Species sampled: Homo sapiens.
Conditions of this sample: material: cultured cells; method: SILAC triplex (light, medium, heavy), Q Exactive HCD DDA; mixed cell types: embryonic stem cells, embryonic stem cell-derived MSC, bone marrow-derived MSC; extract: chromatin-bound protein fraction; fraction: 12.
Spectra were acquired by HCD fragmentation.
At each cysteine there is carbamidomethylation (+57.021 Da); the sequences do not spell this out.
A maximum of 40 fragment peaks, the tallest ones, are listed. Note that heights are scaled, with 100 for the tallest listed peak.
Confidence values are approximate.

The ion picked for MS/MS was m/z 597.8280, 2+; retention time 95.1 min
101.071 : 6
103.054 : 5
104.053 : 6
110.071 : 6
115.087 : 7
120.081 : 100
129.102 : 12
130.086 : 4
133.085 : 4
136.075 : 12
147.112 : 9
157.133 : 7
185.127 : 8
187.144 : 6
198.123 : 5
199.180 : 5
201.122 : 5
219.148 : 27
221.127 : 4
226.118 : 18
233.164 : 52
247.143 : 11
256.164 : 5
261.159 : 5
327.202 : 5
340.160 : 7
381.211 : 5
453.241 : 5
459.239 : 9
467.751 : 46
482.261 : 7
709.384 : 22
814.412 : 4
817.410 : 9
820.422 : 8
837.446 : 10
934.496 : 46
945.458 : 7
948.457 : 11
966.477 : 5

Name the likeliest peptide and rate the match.
FIPQNLTSFK 0.99

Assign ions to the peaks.
y1 at 147.112, y3 at 381.211, y4 at 482.261, y6 at 709.384, y7 at 837.446, y8 at 934.496, y8^2+ at 467.751, b2 at 261.159, y1-H2O at 129.102, y1-NH3 at 130.086, y7-NH3 at 820.422, y8-NH3^2+ at 459.239, a2 at 233.164, PQ-CO internal at 198.123, PQ internal at 226.118, PQN internal at 340.160, IPQN internal at 453.241, imm Q at 101.071, imm F at 120.081

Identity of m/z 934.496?
It is y8 at m/z 934.496: the last 8 residues (PQNLTSFK), charge 1+.

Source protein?
Regulator of chromosome condensation (RCC1, P18754), residues 281 to 290.

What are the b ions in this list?
b2.